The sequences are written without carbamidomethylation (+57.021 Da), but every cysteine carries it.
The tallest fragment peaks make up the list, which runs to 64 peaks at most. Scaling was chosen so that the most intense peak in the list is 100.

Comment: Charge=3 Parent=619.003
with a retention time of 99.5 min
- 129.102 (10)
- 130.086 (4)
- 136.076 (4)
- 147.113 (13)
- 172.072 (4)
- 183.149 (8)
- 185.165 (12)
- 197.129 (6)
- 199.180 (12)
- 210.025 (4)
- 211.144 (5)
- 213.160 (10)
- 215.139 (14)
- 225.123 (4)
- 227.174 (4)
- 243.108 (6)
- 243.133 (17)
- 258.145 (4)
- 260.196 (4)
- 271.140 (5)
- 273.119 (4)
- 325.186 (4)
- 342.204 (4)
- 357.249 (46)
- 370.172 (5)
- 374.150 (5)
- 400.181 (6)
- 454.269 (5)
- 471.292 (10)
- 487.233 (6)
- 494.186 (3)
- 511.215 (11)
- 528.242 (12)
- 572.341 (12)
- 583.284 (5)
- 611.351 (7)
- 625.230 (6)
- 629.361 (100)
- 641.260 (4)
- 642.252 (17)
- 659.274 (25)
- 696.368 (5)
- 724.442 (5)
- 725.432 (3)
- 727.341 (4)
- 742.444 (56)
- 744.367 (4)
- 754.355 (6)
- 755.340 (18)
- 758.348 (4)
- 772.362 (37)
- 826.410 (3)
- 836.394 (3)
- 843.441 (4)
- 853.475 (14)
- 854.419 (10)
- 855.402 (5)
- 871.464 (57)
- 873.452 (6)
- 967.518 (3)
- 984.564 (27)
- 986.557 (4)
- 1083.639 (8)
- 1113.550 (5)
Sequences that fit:
* NGLN[Deamidated]QMIVIELGTNPLK: tentative
* N[Deamidated]GLNQMIVIELGTNPLK: tentative
From protein: Decorin (DCN, P07585)
Matched peaks (first sequence):
y1 147.113
y2 260.196
y3 357.249
y4 471.292
y5 572.341
y6 629.361
y7 742.444
y9 984.564
y10 1083.639
b2 172.072
b4 400.181
b5 528.242
b6 659.274
b7 772.362
b10 1113.550
y1-H2O 129.102
y1-NH3 130.086
y4-NH3 454.269
y6-H2O 611.351
y8-H2O 853.475
b5-NH3 511.215
b6-NH3 642.252
b7-H2O 754.355
b7-NH3 755.340
a7 744.367
internal PL-CO 183.149
internal IV-CO 185.165
internal PL 211.144
internal IV 213.160
internal IE-CO 215.139
internal IE-H2O 225.123
internal IE 243.133
internal GTN 273.119
internal NPL 325.186
internal VIE 342.204
internal GTNP 370.172

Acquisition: Sample: Homo sapiens. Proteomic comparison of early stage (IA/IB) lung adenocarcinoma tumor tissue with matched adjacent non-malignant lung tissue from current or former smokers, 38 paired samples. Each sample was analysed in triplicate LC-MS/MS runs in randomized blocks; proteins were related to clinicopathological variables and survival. Conditions of this sample: material: lung tissue; clinical group: adjacent non-malignant lung tissue; method: nanoLC-MS/MS, Q Exactive Plus, data-dependent, label-free. Fragmented using HCD.